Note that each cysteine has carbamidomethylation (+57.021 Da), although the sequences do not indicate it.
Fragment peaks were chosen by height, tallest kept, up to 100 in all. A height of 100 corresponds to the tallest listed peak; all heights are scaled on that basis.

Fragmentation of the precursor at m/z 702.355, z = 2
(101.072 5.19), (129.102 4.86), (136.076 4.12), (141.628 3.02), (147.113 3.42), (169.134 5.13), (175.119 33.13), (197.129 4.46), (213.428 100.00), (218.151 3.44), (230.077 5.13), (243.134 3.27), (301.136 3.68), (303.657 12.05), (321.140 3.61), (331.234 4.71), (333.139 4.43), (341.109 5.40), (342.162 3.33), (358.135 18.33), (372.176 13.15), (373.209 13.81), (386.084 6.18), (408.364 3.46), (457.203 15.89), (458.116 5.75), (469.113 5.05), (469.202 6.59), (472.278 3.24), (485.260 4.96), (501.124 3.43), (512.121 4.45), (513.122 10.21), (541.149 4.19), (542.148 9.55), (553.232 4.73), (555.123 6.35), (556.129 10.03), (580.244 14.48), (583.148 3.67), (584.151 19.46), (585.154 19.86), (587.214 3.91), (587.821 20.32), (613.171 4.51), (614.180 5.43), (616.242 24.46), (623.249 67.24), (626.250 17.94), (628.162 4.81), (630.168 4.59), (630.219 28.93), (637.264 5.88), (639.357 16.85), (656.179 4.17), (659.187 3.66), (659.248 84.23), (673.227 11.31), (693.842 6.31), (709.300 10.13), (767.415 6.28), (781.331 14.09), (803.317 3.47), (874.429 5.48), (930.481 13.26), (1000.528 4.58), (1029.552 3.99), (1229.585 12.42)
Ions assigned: 101.072 is Imm-Q | 136.076 is Imm-Y | 175.119 is y1 | 230.077 is b2 | 341.109 is b3-NH3 | 358.135 is b3 | 457.203 is b4 | 587.821 is y9++ | 639.357 is y5-NH3 | 693.842 is prec-NH3++ | 767.415 is y6-NH3 | 930.481 is y7-NH3 | 1029.552 is y8-NH3 | 1229.585 is b10
Peptide: NDQVYQPLRDR, 90%
PTMs: none; Molecular formula: C59H94N20O20; Calculated monoisotopic mass: 1402.6953 Da; Intensity explained: 21%; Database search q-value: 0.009; Species: Homo sapiens; Observed mass: 1402.695 Da; Stretches of unproven order: N1-D2, Y5-D10

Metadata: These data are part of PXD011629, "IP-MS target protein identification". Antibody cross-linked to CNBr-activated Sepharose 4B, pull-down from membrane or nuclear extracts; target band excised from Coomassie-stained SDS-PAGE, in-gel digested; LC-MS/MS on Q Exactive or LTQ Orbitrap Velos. Sample details: material: SDS-PAGE gel band of immunoprecipitate; treatment: immunoprecipitation with monoclonal antibody; extract: antibody pull-down, in-gel digest. Enzymatic digestion was performed using trypsin. Tandem mass spectra were obtained by HCD.